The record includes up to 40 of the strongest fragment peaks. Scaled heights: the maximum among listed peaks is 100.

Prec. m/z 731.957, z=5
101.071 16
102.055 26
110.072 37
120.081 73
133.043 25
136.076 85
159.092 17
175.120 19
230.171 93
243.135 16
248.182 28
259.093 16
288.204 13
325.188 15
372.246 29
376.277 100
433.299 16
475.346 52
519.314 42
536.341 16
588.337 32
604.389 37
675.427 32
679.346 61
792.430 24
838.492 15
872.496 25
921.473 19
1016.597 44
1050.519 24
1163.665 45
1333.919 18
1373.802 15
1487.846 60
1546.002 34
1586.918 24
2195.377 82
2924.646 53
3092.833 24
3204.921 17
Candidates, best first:
#1 [+229.1629]-AAFC[+57.0215]LEELMMTNPHNHLYC[+57.0215]QQYAEVK[+229.1629] (fairly confident, 90%)
Elemental formula: C155[13C]8H249N39[15N]2O46S4 | Monoisotopic mass: 3654.7497 Da | Bonds covered: 11 of 25 | From protein: ER membrane protein complex subunit 2 (EMC2, Q15006) | Position in protein: 174-199
Peak labels: 101.071 is Imm-Q; 102.055 is Imm-E; 110.072 is Imm-H; 120.081 is Imm-F; 133.043 is Imm-C(cam); 136.076 is Imm-Y; 230.171 is whole tag; 243.135 is internal-LE; 259.093 is internal-EE; 372.246 is b_2; 376.277 is y_1; 475.346 is y_2; 519.314 is b_3; 604.389 is y_3; 675.427 is y_4; 679.346 is b_4; 792.430 is b_5; 838.492 is y_5; 921.473 is b_6; 1050.519 is b_7

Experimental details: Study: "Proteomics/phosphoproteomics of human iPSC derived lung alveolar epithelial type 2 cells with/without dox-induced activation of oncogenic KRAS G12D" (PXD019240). The specimen is from Homo sapiens. Recorded for this sample: strain: iPSC line with NKX2-1 GFP and SFTPC tdTomato reporters; material: iPSC-derived alveolar epithelial type 2 cells; genotype: doxycycline-inducible KRAS G12D in AAVS1; extract: whole proteome; tmt mix: doxycycline vs vehicle. Proteolysis was carried out with trypsin. Instrument = Q Exactive HF-X. Processing: isotope clusters collapsed and converted to charge 1; other peaks left as measured.